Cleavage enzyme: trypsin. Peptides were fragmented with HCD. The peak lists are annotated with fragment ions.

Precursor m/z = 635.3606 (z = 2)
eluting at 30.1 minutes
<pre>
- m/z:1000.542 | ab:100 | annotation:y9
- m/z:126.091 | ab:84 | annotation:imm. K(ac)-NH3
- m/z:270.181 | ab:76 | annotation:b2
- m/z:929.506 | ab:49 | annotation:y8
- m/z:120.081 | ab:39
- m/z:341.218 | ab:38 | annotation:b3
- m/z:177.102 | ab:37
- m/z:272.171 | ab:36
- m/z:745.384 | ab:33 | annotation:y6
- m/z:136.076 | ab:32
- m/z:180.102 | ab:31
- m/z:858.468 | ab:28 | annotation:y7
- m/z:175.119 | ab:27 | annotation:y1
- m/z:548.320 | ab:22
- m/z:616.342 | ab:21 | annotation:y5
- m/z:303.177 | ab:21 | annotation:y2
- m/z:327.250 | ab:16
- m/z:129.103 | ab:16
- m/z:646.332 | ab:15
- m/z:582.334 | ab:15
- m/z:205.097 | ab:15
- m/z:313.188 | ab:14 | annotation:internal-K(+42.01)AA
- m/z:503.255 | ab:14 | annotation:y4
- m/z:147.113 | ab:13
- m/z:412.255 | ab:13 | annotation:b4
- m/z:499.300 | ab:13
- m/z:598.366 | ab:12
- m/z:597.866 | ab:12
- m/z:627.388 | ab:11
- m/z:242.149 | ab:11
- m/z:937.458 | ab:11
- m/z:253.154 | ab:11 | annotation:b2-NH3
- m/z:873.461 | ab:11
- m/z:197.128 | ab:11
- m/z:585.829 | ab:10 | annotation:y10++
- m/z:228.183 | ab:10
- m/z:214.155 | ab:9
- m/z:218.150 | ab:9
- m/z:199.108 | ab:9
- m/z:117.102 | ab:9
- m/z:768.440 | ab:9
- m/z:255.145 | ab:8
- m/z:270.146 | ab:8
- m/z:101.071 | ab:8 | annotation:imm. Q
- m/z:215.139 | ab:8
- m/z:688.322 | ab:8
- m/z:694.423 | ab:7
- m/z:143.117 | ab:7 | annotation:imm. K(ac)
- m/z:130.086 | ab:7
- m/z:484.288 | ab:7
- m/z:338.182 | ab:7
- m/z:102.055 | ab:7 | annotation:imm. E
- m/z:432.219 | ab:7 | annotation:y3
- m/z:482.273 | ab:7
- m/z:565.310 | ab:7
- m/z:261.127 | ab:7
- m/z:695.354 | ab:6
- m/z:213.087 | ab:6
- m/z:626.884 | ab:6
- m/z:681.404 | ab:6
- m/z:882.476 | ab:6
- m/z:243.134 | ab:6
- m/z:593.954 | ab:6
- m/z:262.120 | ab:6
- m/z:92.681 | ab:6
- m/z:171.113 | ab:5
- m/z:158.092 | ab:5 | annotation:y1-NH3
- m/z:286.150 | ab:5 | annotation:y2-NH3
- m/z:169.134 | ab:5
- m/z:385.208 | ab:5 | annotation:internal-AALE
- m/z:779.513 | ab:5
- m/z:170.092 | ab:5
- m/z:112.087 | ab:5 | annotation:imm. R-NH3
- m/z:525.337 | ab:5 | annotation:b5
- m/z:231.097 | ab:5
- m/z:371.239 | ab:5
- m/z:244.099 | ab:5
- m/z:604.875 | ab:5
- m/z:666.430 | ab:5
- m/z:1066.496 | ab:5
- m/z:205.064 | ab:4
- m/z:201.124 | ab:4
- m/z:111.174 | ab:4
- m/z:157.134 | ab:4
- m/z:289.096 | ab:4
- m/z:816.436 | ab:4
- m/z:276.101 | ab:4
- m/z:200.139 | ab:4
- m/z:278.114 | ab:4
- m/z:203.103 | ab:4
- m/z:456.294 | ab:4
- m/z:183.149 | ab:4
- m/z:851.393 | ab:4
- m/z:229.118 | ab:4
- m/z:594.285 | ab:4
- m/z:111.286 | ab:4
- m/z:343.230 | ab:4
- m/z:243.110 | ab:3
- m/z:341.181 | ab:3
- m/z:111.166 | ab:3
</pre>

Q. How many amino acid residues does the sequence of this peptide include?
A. Its length is 11 residues.

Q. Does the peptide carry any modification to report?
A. Yes, acetylation on K2.

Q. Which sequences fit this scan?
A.
- VK(+42.01)AALELAEQR 85%

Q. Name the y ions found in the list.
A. y1, y2, y3, y4, y5, y6, y7, y8, y9 and y10.